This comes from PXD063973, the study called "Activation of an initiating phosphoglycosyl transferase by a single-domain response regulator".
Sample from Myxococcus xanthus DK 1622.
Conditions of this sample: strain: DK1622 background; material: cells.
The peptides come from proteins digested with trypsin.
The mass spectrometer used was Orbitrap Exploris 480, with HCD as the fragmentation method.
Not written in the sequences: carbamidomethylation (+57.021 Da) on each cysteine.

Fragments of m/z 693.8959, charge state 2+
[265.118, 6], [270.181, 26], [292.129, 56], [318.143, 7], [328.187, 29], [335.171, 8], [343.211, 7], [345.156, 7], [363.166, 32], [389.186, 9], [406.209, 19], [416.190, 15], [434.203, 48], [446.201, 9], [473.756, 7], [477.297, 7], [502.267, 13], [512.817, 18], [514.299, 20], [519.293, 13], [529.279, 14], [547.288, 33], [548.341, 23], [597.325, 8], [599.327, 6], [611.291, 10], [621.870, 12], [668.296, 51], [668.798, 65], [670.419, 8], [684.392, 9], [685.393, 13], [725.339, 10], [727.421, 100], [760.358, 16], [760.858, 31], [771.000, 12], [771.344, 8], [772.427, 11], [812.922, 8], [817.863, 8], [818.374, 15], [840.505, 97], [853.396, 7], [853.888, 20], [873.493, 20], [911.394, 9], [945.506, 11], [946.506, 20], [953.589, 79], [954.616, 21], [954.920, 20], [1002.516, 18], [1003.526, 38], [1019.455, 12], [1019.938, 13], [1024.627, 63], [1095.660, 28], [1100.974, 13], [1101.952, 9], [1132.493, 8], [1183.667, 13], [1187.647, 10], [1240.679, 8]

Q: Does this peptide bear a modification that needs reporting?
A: No, there is none to report.

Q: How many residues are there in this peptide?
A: The peptide is 14 residues long.

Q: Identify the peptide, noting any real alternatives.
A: SGFAALIGRPNVGK (99%)

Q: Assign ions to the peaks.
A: y5 at 514.299 | y7 at 727.421 | y8 at 840.505 | y9 at 953.589 | y9²⁺ at 477.297 | y10 at 1024.627 | y10²⁺ at 512.817 | y11 at 1095.660 | y12²⁺ at 621.870 | b3 at 292.129 | b4 at 363.166 | b5 at 434.203 | b6 at 547.288 | b9 at 873.493 | b12 at 1183.667 | b13 at 1240.679 | b4-H2O at 345.156 | b5-H2O at 416.190 | b6-H2O at 529.279 | a4 at 335.171 | a5 at 406.209 | a6 at 519.293